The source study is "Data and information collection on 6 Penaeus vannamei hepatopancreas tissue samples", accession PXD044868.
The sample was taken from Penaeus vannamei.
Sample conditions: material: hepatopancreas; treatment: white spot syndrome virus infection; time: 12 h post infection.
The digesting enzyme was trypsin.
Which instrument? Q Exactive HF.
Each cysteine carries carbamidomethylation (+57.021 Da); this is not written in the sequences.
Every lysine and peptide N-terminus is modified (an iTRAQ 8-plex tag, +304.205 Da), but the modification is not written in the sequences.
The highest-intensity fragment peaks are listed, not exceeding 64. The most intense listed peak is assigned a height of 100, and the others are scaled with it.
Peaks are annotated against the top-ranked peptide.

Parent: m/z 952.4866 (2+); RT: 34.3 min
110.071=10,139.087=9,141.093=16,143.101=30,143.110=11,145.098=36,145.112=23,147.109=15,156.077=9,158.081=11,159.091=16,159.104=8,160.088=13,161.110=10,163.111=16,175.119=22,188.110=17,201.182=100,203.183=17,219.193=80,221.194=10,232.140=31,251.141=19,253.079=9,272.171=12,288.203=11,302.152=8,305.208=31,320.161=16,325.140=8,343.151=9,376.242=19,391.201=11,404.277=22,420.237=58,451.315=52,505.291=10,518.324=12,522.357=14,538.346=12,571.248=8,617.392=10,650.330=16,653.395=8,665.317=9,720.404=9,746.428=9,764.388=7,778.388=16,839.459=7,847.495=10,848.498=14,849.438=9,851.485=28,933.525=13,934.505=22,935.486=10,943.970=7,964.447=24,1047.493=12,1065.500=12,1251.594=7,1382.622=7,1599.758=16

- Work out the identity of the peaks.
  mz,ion
451.315,y1 +K
522.357,y2 +A
653.395,y3 +M
839.459,y4 +W
420.237,b1 +D
650.330,b3 +TE
778.388,b4 +Q
849.438,b5 +A
964.447,b6 +D
1065.500,b7 +T
1251.594,b8 +W
1382.622,b9 +M
1047.493,b7-18
943.970,p-17^2+
159.091,immonium W

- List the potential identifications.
  #1 DTEQADTWMAK (0.99)

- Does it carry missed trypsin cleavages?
  No missed sites.